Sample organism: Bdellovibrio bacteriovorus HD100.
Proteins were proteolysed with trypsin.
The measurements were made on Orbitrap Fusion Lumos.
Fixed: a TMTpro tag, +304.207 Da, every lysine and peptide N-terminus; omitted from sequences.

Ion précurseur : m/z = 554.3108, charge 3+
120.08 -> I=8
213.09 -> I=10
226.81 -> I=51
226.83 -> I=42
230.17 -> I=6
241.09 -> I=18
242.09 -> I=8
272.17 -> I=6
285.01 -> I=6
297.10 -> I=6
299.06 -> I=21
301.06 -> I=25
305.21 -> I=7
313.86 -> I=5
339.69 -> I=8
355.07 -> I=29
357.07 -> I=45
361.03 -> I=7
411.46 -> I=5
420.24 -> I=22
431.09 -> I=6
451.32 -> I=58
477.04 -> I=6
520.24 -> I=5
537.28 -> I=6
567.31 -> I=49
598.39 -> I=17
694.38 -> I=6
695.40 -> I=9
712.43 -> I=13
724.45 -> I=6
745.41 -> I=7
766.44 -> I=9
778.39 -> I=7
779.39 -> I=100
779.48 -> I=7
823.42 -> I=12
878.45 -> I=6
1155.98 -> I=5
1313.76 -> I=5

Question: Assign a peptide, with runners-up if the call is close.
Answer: DFPDVANFK
ID confidence: 99%
Other candidates: n/a

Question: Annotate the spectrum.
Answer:
ion	m/z
b4	779.39
y1	451.32
b2	567.31
b1	420.24
y2	598.39
y3	712.43
int(PD)	213.09
y3-NH3	695.40
y4-NH3	766.44
imm(F)	120.08
intact tag	305.21
b5	878.45

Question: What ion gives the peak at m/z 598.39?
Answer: m/z 598.39 corresponds to y2, i.e. the last 2 residues (FK), charge 1+.

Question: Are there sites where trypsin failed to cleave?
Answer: No missed sites.